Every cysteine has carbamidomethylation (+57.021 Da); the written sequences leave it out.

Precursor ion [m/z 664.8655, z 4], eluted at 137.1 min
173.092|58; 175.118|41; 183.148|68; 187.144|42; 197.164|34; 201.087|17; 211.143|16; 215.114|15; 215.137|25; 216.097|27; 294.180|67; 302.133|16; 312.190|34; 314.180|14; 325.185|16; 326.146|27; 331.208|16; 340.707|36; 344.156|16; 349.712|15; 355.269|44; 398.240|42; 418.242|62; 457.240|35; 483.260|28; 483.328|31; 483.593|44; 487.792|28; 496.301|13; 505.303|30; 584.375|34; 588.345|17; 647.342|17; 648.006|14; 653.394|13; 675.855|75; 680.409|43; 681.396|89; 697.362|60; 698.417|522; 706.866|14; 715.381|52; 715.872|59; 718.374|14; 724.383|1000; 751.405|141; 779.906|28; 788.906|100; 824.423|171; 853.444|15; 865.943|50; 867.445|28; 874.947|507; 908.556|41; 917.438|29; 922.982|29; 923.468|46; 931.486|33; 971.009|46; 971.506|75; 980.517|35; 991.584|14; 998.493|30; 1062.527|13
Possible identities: unidentified

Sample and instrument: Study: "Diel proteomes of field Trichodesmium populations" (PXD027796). Conditions of this sample: organism: Trichodesmium; material: colonies of mixed morphology; setting: open ocean surface, subtropical Atlantic; extract: SDS protein extract, tryptic digest. Proteolysis was carried out with trypsin. The instrument was Q Exactive HF.